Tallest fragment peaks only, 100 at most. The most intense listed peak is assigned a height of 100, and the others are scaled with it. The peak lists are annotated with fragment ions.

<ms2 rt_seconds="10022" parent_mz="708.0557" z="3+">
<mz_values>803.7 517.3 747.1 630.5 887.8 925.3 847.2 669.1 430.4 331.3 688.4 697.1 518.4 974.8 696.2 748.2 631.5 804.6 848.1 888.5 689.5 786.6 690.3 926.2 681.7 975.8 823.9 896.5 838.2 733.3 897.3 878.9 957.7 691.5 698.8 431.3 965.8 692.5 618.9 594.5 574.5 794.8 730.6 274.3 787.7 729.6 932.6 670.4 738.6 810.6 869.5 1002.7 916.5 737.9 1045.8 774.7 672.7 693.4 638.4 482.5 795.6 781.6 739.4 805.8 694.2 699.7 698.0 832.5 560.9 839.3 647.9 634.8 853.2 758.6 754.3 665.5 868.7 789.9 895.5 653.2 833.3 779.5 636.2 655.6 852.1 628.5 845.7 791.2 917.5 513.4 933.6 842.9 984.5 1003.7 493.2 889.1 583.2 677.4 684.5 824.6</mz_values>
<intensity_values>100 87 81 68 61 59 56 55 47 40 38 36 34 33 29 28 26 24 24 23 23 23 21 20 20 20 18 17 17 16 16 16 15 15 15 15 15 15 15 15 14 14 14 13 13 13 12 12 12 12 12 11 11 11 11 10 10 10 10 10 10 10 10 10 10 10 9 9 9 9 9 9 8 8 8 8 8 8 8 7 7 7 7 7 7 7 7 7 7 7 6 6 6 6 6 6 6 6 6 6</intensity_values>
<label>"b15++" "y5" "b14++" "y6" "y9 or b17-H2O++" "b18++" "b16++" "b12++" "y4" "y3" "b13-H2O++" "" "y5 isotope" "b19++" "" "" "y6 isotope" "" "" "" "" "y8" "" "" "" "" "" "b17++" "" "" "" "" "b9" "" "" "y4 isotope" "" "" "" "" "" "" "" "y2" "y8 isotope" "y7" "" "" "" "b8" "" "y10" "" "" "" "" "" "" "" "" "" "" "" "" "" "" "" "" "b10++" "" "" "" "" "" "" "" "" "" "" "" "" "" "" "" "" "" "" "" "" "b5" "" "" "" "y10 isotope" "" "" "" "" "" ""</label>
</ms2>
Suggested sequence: ATIKVPAEFYDTGVLSVGVR (confidence 99%)
Mass error: -0.8 ppm | Explained intensity: 51% | Bonds covered: 12 of 19 | Source protein: VWFD domain-containing protein (A0A516EZ45) | Protein positions: 274-293 | Taxon: Amphora coffeiformis | Measured neutral mass: 2121.145 Da | Residues the ladder does not order: A1-V5, P6-E8, D11-T12

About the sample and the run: Organism(s): Amphora coffeiformis. Sample details: material: adhesive trail material. Proteins were digested with trypsin. These are CID spectra. Low-resolution MS/MS; allow 0.5 m/z on fragment masses.